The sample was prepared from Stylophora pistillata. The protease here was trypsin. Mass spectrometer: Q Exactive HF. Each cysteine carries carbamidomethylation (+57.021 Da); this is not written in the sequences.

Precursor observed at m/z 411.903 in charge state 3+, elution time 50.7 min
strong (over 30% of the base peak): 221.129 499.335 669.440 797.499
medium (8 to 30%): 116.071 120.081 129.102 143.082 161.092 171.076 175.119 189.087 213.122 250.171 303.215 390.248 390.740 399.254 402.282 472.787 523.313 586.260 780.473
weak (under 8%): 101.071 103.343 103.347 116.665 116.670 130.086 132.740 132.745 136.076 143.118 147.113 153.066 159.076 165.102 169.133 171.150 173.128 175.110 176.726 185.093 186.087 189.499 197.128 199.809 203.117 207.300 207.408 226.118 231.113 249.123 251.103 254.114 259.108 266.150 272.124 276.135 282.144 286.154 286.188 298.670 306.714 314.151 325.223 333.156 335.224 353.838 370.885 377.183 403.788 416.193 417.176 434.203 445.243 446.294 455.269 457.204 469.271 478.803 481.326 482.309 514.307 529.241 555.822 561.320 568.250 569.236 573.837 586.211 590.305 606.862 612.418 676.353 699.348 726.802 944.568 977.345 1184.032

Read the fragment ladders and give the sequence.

Precursor neutral mass is 1232.687 Da (m/z 411.903, charge state 3+).

y ions: C-terminus first, starting mass water plus a proton (19.018):
y1 175.119: +156.101 = R
y2 303.215: +128.096 = K
y3 402.282: +99.067 = V
y4 499.335: +97.053 = P
y5 612.418: +113.083 = L/I
y6 669.440: +57.022 = G
y7 797.499: +128.059 = Q
y8 944.568: +147.069 = F
From the last y ion to the intact peptide (MH+): 289.13 = residues not identified by this step

Combined: [289.13 Da]FQGLPVKR. These steps give only the mass of each gap. Mass does not tell L from I, so L stands for either.

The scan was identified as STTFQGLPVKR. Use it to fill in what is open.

Gap 289.13 -> STT (289.127)
Its calculated mass is 1232.688 Da, and the precursor gives 1232.687.

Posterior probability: 99%
Annotation: {"imm(Q)": 101.071, "imm(F)": 120.081, "a(2)": 161.092, "internal PV-CO": 169.133, "b(2)-H2O": 171.076, "y(1)": 175.119, "internal QG": 186.087, "b(2)": 189.087, "internal PV": 197.128, "internal TF-CO": 221.129, "internal TF-H2O": 231.113, "internal TF": 249.123, "y(4) 2+": 250.171, "b(3)-H2O": 272.124, "internal FQ": 276.135, "y(2)-NH3": 286.188, "y(2)": 303.215, "y(5) 2+": 306.714, "internal PVK": 325.223, "internal FQG": 333.156, "y(6) 2+": 335.224, "internal TFQ": 377.183, "y(7)-NH3 2+": 390.740, "y(7) 2+": 399.254, "y(3)": 402.282, "internal TFQG": 434.203, "y(8) 2+": 472.787, "y(4)-H2O": 481.326, "y(4)-NH3": 482.309, "y(4)": 499.335, "y(9)-H2O 2+": 514.307, "y(9) 2+": 523.313, "y(10) 2+": 573.837, "y(5)": 612.418, "y(6)": 669.440, "y(7)-NH3": 780.473, "y(7)": 797.499, "y(8)": 944.568}